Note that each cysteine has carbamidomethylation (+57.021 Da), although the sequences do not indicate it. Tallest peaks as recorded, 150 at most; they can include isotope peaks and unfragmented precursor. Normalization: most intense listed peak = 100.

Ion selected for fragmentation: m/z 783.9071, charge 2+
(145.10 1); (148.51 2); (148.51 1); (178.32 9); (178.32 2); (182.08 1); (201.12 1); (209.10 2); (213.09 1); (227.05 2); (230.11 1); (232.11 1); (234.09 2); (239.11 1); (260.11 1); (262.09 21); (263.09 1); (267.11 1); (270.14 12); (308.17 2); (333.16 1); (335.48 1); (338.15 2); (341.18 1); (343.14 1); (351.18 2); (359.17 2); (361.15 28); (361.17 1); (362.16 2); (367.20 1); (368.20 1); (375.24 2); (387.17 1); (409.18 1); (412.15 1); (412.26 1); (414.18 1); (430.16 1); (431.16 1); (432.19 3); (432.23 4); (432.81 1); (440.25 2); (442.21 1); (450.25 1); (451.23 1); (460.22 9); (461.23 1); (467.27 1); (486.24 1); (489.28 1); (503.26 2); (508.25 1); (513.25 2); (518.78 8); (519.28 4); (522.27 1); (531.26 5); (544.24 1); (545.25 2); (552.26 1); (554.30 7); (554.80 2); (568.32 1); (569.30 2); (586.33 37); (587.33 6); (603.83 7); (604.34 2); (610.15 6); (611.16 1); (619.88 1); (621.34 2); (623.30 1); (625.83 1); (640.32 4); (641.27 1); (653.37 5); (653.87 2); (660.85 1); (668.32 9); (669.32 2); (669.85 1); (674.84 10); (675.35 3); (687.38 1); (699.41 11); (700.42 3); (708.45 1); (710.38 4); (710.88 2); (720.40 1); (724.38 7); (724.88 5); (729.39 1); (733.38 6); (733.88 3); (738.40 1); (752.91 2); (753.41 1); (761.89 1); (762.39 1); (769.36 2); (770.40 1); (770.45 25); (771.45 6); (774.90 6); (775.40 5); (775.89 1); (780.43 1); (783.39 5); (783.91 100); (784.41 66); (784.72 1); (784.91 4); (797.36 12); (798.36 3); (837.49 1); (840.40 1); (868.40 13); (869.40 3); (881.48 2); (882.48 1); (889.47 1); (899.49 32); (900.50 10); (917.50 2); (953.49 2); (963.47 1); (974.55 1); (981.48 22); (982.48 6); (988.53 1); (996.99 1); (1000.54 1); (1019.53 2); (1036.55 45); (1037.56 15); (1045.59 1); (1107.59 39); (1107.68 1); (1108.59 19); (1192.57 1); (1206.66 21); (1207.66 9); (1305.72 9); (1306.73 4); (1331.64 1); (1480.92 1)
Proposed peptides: {"TCVVAHEALPNRVT": "99%"}
PTMs: only the fixed ones
Molecular formula: C66H111N21O21S
Monoisotopic mass: 1565.7984 Da
Share of listed intensity explained: 88%
Bond coverage: 13 of 13
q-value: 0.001
Precursor neutral mass: 1565.800 Da
Residues the ladder does not order: none
Marked peaks:
y3: 375.24
y4: 489.28
y5: 586.33
y6: 699.41
y7: 770.45
y8: 899.49
y8²⁺: 450.25
y9: 1036.55
y9²⁺: 518.78
y10: 1107.59
y10²⁺: 554.30
y11: 1206.66
y11²⁺: 603.83
y12: 1305.72
y12²⁺: 653.37
y13²⁺: 733.38
b2: 262.09
b3: 361.15
b4: 460.22
b5: 531.26
b6: 668.32
b7: 797.36
b8: 868.40
b9: 981.48
b11: 1192.57
b12²⁺: 674.84
b13²⁺: 724.38
y2-H2O: 201.12
y5-H2O: 568.32
y5-NH3: 569.30
y8-H2O: 881.48
y9-NH3: 1019.53
b3-H2O: 343.14
b4-H2O: 442.21
b5-H2O: 513.25
b9-H2O: 963.47
b12-NH3: 1331.64
a2: 234.09
a3: 333.16
a4: 432.23
a5: 503.26
a6: 640.32
a7: 769.36
a8: 840.40
a9: 953.49
precursor-H2O²⁺: 774.90
precursor²⁺: 783.91
internal AH: 209.10
internal CV-CO: 232.11
internal HE-CO: 239.11
internal CV: 260.11
internal HE: 267.11
internal VAH: 308.17
internal AHE: 338.15
internal CVV: 359.17
internal PNR: 368.20
internal AHEA: 409.18
internal HEAL: 451.23
internal PNRV: 467.27
b2 13C: 263.09
b3 13C: 362.16
b4 13C: 461.23
y9²⁺ 13C: 519.28
y10²⁺ 13C: 554.80
y5 13C: 587.33
y11²⁺ 13C: 604.34
y12²⁺ 13C: 653.87
b6 13C: 669.32
b12²⁺ 13C: 675.35
y6 13C: 700.42
b13²⁺ 13C: 724.88
y13²⁺ 13C: 733.88
y7 13C: 771.45
precursor-H2O²⁺ 13C: 775.40
precursor-H2O²⁺ 13C2: 775.89
precursor²⁺ 13C: 784.41
precursor²⁺ 13C2: 784.91
b7 13C: 798.36
b8 13C: 869.40
y8 13C: 900.50
b9 13C: 982.48
y9 13C: 1037.56
y10 13C: 1108.59
y11 13C: 1207.66
y12 13C: 1306.73

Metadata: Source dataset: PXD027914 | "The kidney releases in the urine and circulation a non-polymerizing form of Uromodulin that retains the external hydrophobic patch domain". Sample from Homo sapiens. The study asks whether a non-polymerizing form of uromodulin that keeps the external hydrophobic patch (THP+EHP) exists in urine and serum. Uromodulin was immunoprecipitated from human urine (after removing polymerizing THP) or from serum and digested with trypsin or chymotrypsin to map its C terminus by LC-MS/MS with different fragmentation modes. The sample: method: Orbitrap Fusion Lumos, chymotrypsin digest, EThcD. The sample was digested using chymotrypsin. Spectra were acquired by HCD fragmentation.